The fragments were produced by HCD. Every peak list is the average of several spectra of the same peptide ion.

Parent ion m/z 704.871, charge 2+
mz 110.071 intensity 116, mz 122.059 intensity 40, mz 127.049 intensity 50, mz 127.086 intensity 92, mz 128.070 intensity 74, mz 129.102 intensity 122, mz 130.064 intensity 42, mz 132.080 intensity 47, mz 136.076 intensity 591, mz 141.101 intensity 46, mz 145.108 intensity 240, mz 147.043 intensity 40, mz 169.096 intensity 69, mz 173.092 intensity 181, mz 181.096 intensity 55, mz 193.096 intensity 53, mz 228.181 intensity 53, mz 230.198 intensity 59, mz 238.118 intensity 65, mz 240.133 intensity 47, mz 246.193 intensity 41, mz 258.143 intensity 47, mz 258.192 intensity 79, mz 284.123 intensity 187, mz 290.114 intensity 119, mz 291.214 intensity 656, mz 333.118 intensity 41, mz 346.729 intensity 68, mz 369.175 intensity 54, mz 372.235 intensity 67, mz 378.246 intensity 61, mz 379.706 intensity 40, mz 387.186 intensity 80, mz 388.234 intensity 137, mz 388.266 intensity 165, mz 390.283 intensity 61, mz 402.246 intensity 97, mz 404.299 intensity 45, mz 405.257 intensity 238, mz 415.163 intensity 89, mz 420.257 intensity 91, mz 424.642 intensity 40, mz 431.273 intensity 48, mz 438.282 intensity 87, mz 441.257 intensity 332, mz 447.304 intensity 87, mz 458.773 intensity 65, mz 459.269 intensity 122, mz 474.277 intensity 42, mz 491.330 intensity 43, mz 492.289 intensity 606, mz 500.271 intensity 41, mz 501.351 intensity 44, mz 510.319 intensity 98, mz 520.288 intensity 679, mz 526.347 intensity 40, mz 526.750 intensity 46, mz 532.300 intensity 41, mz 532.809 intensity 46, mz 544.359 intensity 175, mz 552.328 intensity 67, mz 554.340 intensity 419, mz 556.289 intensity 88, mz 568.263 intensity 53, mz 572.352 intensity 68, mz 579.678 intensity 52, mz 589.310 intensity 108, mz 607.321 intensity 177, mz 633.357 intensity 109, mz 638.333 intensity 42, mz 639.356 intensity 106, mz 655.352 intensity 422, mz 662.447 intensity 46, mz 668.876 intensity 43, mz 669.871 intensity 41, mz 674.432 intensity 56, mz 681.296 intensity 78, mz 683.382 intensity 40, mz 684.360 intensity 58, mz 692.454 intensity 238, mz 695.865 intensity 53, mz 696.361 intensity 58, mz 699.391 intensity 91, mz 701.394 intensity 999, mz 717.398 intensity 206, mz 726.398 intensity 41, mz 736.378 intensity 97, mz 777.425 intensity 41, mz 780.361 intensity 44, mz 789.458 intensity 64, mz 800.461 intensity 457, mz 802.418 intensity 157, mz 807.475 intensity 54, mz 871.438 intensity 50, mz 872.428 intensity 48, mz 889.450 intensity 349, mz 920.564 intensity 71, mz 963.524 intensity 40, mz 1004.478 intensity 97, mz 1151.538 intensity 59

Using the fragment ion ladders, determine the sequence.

The precursor ion (m/z 704.871, charge 2+) has a neutral mass of 1407.727 Da.

y fragments, read from the C-terminus, starting with one water and one proton (19.018):
y1 291.214: +272.196 = K(+144.10)
y3 492.289: +201.075 = a gap that fits N + S (order open)
y4 655.352: +163.063 = Y
y5 802.418: +147.066 = F
y6 889.450: +87.032 = S
y8 1151.538: +262.088 = a gap that fits D + F, or M + M (order open)
The whole peptide (MH+) lies 257.20 above the last y ion, matching L/I with the terminal +144.10

Beginning at a proton (1.007), read the b ions from the N-terminus:
b1 258.192: +257.185 = L/I with the terminal +144.10
b2 405.257: +147.065 = F
b3 520.288: +115.031 = D
b4 607.321: +87.033 = S
b? 1004.478: +397.157 = a gap of unknown composition
Remaining mass between the last b ion and MH+ - H2O: 386.25 = a gap that fits K(+144.10) + N (order open)

Across the two ladders, b 1004.478 to the complement of y 492.289: 87.02 = S
Across the two ladders, b 1004.478 to the complement of y 291.214: 114.05 = N

The peptide (itraq4)-LFDSFYSNK(itraq4) is the match, with a theoretical mass of 1407.728 Da. These steps cannot tell L from I.

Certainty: 99%
Interpreted peaks: 136.076 -> imm(Y) | 145.108 -> cleaved tag | 230.198 -> a(1) | 258.192 -> b(1) | 291.214 -> y(1) | 388.234 -> y(2)-NH3 | 405.257 -> b(2) | 474.277 -> y(3)-H2O | 492.289 -> y(3) | 520.288 -> b(3) | 589.310 -> b(4)-H2O | 607.321 -> b(4) | 638.333 -> y(4)-NH3 | 655.352 -> y(4) | 695.865 -> precursor-H2O++ | 696.361 -> precursor-NH3++ | 736.378 -> b(5)-H2O | 802.418 -> y(5) | 871.438 -> y(6)-H2O | 872.428 -> y(6)-NH3 | 889.450 -> y(6) | 1004.478 -> b(7) | 1151.538 -> y(8)